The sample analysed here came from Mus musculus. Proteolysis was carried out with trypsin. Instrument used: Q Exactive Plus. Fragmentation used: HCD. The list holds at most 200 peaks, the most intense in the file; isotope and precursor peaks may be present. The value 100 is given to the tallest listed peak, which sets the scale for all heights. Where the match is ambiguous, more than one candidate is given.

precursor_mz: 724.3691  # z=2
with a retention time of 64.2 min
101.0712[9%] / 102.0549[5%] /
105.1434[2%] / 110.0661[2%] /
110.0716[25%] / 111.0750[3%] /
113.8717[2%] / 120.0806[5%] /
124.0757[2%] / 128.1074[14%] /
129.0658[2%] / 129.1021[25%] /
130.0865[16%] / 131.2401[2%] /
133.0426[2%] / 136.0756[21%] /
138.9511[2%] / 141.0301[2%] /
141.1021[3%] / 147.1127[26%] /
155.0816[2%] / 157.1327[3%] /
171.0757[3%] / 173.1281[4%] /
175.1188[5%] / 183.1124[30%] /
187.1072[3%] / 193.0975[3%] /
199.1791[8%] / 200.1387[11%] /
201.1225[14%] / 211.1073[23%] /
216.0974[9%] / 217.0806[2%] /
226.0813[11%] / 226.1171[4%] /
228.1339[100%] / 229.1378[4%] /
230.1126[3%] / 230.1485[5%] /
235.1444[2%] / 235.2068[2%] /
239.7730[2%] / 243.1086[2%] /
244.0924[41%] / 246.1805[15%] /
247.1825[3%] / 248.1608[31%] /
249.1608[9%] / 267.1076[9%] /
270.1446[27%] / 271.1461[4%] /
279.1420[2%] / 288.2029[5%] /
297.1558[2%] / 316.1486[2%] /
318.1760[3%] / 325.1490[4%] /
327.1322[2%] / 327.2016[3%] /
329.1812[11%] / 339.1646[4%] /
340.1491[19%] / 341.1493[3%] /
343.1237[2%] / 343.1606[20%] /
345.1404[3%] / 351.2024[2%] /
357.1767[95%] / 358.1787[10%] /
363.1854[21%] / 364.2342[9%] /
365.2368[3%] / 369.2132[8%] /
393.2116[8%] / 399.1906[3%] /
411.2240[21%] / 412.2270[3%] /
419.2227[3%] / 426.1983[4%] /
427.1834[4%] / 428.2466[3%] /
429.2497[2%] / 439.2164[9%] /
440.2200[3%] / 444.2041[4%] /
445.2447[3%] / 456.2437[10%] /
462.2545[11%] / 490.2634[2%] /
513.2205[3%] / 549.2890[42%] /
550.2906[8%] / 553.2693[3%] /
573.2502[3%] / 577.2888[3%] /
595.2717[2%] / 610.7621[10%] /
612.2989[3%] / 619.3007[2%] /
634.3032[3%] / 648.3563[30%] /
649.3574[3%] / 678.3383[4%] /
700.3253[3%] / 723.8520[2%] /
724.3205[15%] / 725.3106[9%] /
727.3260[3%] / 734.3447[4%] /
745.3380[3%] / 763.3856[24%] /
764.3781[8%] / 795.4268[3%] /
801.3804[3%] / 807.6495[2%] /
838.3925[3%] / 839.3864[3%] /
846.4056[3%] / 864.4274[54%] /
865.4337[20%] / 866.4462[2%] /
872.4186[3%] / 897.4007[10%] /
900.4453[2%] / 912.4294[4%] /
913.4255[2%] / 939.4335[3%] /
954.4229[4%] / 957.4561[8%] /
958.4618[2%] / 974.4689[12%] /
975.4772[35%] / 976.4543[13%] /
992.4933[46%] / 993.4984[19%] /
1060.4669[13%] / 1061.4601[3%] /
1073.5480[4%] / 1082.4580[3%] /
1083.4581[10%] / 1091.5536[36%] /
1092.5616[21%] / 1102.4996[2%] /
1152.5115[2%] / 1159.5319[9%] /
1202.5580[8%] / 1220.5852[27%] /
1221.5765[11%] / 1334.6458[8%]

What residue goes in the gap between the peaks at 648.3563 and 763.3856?
The distance between the peaks is 115.0293, which fits the residue mass of aspartate (D), 115.0269.

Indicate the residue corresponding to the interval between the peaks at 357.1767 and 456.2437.
Between the peaks lies a gap of 99.0670, matching valine (V), for which the residue mass is 99.0684.

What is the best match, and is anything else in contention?
#1 INEVQTDVSVDTK, confident, 99%

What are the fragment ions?
101.0712 imm(Q), 102.0549 imm(E), 129.1021 y1-H2O, 130.0865 y1-NH3, 147.1127 y1, 187.1072 internal VS, 200.1387 a2, 211.1073 b2-NH3, 216.0974 internal NE-CO, 217.0806 internal TD, 226.0813 internal NE-H2O, 228.1339 b2, 229.1378 b2 isotope, 230.1126 internal QT, 230.1485 y2-H2O, 244.0924 internal NE, 248.1608 y2, 316.1486 internal TDV, 325.1490 internal NEV-H2O, 327.1322 internal QTD-H2O, 329.1812 a3, 339.1646 b3-H2O, 340.1491 b3-NH3, 341.1493 b3-NH3 isotope, 343.1606 internal NEV, 345.1404 internal QTD, 357.1767 b3, 358.1787 b3 isotope, 363.1854 y3, 428.2466 a4, 439.2164 b4-NH3, 440.2200 b4-NH3 isotope, 456.2437 b4, 462.2545 y4, 549.2890 y5, 550.2906 y5 isotope, 648.3563 y6, 649.3574 y6 isotope, 763.3856 y7, 846.4056 y8-H2O, 864.4274 y8, 865.4337 y8 isotope, 974.4689 y9-H2O, 975.4772 y9-NH3, 992.4933 y9, 993.4984 y9 isotope, 1073.5480 y10-H2O, 1091.5536 y10, 1092.5616 y10 isotope, 1220.5852 y11, 1334.6458 y12